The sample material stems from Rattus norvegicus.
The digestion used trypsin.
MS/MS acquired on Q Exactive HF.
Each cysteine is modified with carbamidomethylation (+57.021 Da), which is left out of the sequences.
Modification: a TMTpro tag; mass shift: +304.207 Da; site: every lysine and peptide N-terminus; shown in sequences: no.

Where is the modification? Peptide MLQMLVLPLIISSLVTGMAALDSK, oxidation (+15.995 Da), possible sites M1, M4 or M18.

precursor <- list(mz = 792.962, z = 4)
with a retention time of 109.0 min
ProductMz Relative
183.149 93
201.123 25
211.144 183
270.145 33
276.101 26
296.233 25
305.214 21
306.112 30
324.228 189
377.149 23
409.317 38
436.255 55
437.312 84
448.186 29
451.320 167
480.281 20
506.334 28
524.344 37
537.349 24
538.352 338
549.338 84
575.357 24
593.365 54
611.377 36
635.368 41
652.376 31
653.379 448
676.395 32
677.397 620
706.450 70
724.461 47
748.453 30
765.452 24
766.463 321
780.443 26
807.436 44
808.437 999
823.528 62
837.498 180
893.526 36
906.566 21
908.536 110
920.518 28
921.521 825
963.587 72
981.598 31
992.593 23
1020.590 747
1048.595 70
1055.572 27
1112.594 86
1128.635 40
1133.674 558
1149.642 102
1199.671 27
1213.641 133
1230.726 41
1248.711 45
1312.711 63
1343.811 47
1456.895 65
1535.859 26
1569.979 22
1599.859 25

MLQMLVLPLIISSLVTGM[+15.9949]AALDSK, with M18 as the site. For b4 at 808.437, b5 at 921.521 and b6 at 1020.590, M18 gives a match and placement on M4 gives none. Agreement with b4 at 808.437, b5 at 921.521 and b6 at 1020.590 is found for M18 but not for M1.

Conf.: confident
Fragment assignments: 451.32 is y1, 538.35 is y2, 653.38 is y3, 766.46 is y4, 837.50 is y5, 908.54 is y6, 1055.57 is y7, 1112.59 is y8, 1213.64 is y9, 1312.71 is y10, 1599.86 is y13, 436.26 is b1, 549.34 is b2, 677.40 is b3, 808.44 is b4, 921.52 is b5, 1020.59 is b6, 1133.67 is b7, 1230.73 is b8, 1343.81 is b9, 1456.90 is b10, 1569.98 is b11, 635.37 is y3-H2O, 748.45 is y4-H2O, 1048.60 is y8-CH4SO, 1149.64 is y9-CH4SO, 1248.71 is y10-CH4SO, 1535.86 is y13-CH4SO, 780.44 is a4, 893.53 is a5, 992.59 is a6, 183.15 is int(LP-CO), 201.12 is int(IS), 211.14 is int(LP), 276.10 is int(GM[+15.9949]A), 306.11 is int(TGM[+15.9949]), 324.23 is int(LPL), 377.15 is int(TGM[+15.9949]A), 437.31 is int(LPLI), 524.34 is int(PLIIS), 611.38 is int(PLIISS), 305.21 is tag ion